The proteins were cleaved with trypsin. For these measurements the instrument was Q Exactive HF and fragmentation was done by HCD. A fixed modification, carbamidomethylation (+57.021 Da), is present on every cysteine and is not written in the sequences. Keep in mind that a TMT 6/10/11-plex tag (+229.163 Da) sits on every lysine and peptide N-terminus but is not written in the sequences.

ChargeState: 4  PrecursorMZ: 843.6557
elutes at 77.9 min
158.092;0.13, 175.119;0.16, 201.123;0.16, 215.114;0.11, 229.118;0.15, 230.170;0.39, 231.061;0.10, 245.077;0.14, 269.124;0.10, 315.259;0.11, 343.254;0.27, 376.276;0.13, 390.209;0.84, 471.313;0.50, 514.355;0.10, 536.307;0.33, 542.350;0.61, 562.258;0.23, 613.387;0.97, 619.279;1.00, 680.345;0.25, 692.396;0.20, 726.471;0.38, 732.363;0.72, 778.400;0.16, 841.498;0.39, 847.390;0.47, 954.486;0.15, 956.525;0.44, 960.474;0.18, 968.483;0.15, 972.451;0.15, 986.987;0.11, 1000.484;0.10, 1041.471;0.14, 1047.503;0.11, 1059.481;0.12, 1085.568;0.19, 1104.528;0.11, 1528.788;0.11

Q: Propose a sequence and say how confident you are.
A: LQAALDDEEAGGRPAM(+15.99)EPGNGSLDLGGDSAGR
How sure: 0.99
Alternatives: none

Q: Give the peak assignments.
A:
y1-NH3	158.092
y1	175.119
internal SL	201.123
y2-NH3	215.114
internal LD	229.118
cleaved tag	230.170
internal DD	231.061
internal DE	245.077
internal PGN	269.124
a1	315.259
b1	343.254
y4	390.209
b2	471.313
a3	514.355
b3	542.350
y6	562.258
b4	613.387
y7	619.279
b5	726.471
y8	732.363
b13(2+)	778.400
b6	841.498
y9	847.390
b7	956.525
y10	960.474
b17(2+)	1000.484
y11	1047.503
b8	1085.568
y12	1104.528

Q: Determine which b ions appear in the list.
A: b1, b2, b3, b4, b5, b6, b7, b8, b13 and b17.

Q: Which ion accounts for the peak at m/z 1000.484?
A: The annotation at m/z 1000.484 is b17(2+), which stands for the first 17 residues (LQAALDDEEAGGRPAME), charge 2+.